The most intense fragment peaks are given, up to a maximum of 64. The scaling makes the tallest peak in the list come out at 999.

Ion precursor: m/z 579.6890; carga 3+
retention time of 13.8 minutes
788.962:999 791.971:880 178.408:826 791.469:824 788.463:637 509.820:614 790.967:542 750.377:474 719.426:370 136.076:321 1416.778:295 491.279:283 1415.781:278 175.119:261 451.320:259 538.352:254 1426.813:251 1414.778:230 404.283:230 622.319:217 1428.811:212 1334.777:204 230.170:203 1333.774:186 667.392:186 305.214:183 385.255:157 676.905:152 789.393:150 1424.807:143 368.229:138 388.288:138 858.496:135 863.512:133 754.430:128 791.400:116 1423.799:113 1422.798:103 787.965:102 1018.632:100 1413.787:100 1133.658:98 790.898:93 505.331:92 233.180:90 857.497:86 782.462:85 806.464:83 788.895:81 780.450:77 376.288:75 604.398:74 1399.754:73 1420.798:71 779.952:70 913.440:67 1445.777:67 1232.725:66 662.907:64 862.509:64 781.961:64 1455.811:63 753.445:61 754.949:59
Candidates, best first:
- [+304.2071]-VTVDSNK[+304.2071]PIR (confidence 99%)
PTMs: a TMTpro tag on the N-terminus and a TMTpro tag on K7
Chemical formula: C64[13C]14H135N17[15N]4O22
Monoisotopic mass: 1736.0442 Da
Error: +0.6 ppm
Matched intensity: 24%
Backbone bonds with an ion: 7 of 9
Specificity: one end was not made by the enzyme
Stretches of unproven order: N6-K7, P8-I9
Annotation:
509.82	y6++
719.43	b4
175.12	y1
404.28	b1
1334.78	y9 isotope
1333.77	y9
667.39	y9++
305.21	intact tag
385.26	y3
676.91	b7++
368.23	y3-NH3
1018.63	y6
1133.66	y7
505.33	b2
806.46	b5
376.29	a1
604.40	b3
1232.73	y8

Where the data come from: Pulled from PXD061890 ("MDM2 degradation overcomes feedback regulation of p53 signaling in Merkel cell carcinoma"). Taxonomy: Homo sapiens. The proteins were cleaved with trypsin. Run on Orbitrap Fusion Lumos, fragmented with HCD.